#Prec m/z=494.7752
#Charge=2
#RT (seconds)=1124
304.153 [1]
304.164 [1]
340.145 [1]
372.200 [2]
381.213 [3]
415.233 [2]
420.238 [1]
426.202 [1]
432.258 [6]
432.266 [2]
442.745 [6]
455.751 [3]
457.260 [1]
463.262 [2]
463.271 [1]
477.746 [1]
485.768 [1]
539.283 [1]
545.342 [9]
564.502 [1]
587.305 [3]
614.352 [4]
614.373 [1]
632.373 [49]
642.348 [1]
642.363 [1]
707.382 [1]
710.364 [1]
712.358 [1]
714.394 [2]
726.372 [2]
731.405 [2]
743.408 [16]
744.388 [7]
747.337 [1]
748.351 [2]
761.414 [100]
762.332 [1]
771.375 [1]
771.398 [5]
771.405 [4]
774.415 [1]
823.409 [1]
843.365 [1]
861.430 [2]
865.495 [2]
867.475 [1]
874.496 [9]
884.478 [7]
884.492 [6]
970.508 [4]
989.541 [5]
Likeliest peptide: NIESIKER [0.99]
Modified residues: none
Molecular formula: C41H73N13O15
Error: +0.9 ppm
Matched intensity: 72%
Bonds covered: 6 of 7
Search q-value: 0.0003
Measured neutral mass: 987.536 Da
Peaks accounted for: [(304.164, "y2"), (340.145, "b3-NH3"), (372.200, "y6-H2O^2"), (381.213, "y6^2"), (415.233, "y3-NH3"), (426.202, "b4-H2O"), (432.258, "y3"), (485.768, "precursor-H2O^2"), (539.283, "b5-H2O"), (545.342, "y4"), (632.373, "y5"), (743.408, "y6-H2O"), (744.388, "y6-NH3"), (761.414, "y6"), (874.496, "y7")]

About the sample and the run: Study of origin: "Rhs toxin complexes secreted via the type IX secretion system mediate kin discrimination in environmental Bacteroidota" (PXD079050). The biological source of the sample is Chryseobacterium nematophagum. Experimental condition: material: culture supernatant (secreted proteins); time: overnight culture; extract: TCA precipitation. Proteins were proteolysed with trypsin. For these measurements the instrument was timsTOF HT.